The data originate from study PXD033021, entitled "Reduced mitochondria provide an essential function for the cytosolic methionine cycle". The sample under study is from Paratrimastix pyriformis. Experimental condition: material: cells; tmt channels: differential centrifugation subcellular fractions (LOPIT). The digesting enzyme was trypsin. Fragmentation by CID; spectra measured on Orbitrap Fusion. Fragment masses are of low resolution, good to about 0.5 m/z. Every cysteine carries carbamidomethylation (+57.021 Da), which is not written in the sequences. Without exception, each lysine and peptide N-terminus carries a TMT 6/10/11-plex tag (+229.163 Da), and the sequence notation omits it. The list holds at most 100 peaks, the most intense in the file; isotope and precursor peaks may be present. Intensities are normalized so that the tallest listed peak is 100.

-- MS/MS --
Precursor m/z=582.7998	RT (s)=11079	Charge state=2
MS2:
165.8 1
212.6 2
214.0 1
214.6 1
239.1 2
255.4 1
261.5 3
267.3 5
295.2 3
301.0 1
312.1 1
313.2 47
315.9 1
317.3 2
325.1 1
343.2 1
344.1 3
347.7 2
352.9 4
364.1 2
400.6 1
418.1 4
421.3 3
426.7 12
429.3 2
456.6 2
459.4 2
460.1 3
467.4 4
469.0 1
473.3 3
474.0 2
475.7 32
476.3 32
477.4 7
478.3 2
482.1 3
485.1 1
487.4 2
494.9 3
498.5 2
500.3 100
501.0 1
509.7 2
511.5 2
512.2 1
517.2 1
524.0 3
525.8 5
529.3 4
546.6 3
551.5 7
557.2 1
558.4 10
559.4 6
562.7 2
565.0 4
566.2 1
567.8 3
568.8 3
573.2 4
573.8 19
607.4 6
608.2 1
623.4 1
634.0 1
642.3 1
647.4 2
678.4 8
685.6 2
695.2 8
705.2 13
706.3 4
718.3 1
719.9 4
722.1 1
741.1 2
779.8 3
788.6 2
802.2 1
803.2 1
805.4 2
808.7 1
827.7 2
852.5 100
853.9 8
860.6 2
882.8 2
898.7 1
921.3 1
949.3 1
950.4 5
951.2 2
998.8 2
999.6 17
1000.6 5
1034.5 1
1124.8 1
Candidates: {"NDVFFFF": "99%"}
Formula: C57[13C]4H78N9[15N]O13
Precursor mass error: -0.3 ppm
Share of listed intensity explained: 38%
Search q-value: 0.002
From protein: Flagellar associated protein (PAPYR_9293, A0ABQ8U8Q7)
Observed mass: 1163.585 Da
Assigned peaks:
313.2: y2
460.1: y3
607.4: y4
344.1: b1
558.4: b3
705.2: b4
852.5: b5
999.6: b6
295.2: y2-H2O
573.8: p-H2O(2+)
1000.6: b6 13C